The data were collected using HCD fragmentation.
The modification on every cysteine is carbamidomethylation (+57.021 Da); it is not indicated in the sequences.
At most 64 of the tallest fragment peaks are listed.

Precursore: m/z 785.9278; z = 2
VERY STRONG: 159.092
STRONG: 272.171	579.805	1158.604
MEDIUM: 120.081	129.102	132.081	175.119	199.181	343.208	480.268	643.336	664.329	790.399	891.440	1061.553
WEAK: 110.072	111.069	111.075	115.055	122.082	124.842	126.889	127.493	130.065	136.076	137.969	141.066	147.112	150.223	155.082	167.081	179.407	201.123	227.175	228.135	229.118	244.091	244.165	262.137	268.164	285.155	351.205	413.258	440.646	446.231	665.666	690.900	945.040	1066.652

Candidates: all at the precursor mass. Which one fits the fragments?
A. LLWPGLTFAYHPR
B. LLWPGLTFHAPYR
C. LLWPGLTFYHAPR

Selected: C, LLWPGLTFYHAPR. b and y ions with a match: 11 for A, 10 for B and 13 for C.

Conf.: 99%
Explained peaks: 110.072 [Imm-H] | 120.081 [Imm-F] | 136.076 [Imm-Y] | 155.082 [internal PG] | 159.092 [Imm-W] | 175.119 [y1] | 199.181 [a2] | 227.175 [b2] | 268.164 [internal PGL] | 272.171 [y2] | 343.208 [y3] | 413.258 [b3] | 446.231 [y7 2+] | 480.268 [y4] | 579.805 [y10 2+] | 643.336 [y5] | 664.329 [y11-NH3 2+] | 790.399 [y6] | 891.440 [y7] | 1061.553 [y9] | 1158.604 [y10]